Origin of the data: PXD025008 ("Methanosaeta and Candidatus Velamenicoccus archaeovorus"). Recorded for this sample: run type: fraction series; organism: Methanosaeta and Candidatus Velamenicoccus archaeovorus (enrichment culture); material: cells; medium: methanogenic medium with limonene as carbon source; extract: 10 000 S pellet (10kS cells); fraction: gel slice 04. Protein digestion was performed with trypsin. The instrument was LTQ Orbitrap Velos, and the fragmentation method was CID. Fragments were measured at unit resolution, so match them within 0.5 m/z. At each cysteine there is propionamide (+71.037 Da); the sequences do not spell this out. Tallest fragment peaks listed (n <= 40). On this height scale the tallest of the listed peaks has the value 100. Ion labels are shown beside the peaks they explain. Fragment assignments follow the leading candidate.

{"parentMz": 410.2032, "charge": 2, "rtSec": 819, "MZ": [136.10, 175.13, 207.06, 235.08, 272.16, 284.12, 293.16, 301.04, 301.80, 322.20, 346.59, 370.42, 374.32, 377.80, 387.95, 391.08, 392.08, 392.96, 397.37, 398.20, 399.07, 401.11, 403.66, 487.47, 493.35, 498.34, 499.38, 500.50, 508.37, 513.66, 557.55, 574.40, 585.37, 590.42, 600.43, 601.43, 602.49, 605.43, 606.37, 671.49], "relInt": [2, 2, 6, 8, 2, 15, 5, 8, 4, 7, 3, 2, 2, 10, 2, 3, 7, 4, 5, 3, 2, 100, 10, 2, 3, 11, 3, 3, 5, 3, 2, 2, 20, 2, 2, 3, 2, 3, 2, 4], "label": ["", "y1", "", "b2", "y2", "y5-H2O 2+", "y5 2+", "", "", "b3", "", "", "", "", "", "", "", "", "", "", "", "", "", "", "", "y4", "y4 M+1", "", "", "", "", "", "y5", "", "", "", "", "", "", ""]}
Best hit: YASPEPR
Chance of being right: 0.95
Formula: C36H54N10O12; Calculated monoisotopic mass: 818.3923 Da; Matched intensity: 26%; Bonds covered: 4 of 6; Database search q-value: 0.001; Measured neutral mass: 818.392 Da; Order not fixed by the main ion series: Y1-A2, P4-E5